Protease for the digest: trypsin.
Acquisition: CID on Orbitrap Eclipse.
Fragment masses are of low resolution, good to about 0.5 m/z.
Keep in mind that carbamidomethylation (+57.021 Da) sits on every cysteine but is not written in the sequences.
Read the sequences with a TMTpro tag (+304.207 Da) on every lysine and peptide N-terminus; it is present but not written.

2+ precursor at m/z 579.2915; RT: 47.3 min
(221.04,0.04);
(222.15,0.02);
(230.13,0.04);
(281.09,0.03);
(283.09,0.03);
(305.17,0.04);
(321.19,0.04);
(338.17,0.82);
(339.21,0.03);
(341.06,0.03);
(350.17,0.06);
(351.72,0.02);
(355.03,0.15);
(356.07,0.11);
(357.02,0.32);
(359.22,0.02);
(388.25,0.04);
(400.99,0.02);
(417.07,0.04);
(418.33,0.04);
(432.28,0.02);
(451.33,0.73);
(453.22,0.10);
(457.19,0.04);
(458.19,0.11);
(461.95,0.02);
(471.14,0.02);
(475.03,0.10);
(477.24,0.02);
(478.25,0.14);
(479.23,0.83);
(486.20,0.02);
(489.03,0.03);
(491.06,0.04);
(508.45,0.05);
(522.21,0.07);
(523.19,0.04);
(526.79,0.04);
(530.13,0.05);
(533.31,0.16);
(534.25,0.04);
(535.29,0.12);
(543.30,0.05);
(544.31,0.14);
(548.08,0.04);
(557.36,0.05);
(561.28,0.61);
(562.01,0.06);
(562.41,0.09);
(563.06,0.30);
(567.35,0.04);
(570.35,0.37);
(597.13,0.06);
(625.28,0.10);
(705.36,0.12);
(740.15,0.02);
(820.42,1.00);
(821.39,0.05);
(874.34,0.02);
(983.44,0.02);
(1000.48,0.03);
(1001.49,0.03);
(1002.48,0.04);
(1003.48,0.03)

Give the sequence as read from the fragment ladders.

The neutral mass is 1156.568 Da for the 2+ precursor at m/z 579.2915.

y series | from C-terminus | start H2O + H+ (19.018):
y2 338.17: +319.15 = possibly R + Y
y3 453.22: +115.05 = D
y5 625.28: +172.06 = possibly A + T, or D + G
Last y -> MH+ (whole peptide): 532.30 = possibly D + L/I, or E + V, or M + P, or N + N, after taking off the terminal +304.21

With a proton (1.007) as the starting point, the b ladder from the N-terminus reads:
b1 418.33: +417.32 = L/I with the terminal +304.21
b2 533.31: +114.98 = D
b4 705.36: +172.05 = possibly A + T, or D + G
b5 820.42: +115.06 = D
b6 983.44: +163.02 = Y
From the last b ion up to MH+ less water: 156.13 = R

Result: LD{172.05}DYR, incomplete where a mass is shown. L = Leu or Ile.

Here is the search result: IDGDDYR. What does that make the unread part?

The gap of 172.05 is GD, calculated 172.048.
The peptide's calculated mass is 1156.569 Da.

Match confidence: 98%
Annotation: {"y2": 338.17, "y3": 453.22, "y5": 625.28, "b1": 418.33, "b2": 533.31, "b4": 705.36, "b5": 820.42, "b6": 983.44, "y2-NH3": 321.19, "parent-H2O++": 570.35, "b2 13C": 534.25, "b5 13C": 821.39}